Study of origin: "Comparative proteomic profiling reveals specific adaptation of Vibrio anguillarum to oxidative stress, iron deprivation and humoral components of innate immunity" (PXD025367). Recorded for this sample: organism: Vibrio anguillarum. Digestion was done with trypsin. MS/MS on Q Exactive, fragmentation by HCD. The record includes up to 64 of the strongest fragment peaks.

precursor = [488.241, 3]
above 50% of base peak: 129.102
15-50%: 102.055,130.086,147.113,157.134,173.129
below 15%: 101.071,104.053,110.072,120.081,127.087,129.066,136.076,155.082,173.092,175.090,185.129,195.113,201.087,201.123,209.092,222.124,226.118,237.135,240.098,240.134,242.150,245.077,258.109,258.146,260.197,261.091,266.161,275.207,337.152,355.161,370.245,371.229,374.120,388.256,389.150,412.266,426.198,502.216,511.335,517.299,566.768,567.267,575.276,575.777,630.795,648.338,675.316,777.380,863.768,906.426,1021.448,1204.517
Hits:
1) LAEKDEEMEQIK (50%)
2) IAEKDEEMEQIK (50%)
The I/L forms fit the peaks equally well.
Neutral mass: 1461.701 Da
Marked peaks, taking the likeliest candidate: 101.071 is immonium Q | 102.055 is immonium E | 104.053 is immonium M | 129.102 is y1-H2O | 130.086 is y1-NH3 | 147.113 is y1 | 157.134 is a2 | 185.129 is b2 | 260.197 is y2 | 370.245 is y3-H2O | 371.229 is y3-NH3 | 374.120 is internal DEE | 388.256 is y3 | 389.150 is internal MEQ | 502.216 is internal EKDE | 517.299 is y4 | 566.768 is y9-NH3²⁺ | 567.267 is y9-NH3²⁺ isotope | 575.276 is y9²⁺ | 575.777 is y9²⁺ isotope | 630.795 is y10-H2O²⁺ | 648.338 is y5 | 675.316 is y11²⁺ | 777.380 is y6 | 906.426 is y7 | 1021.448 is y8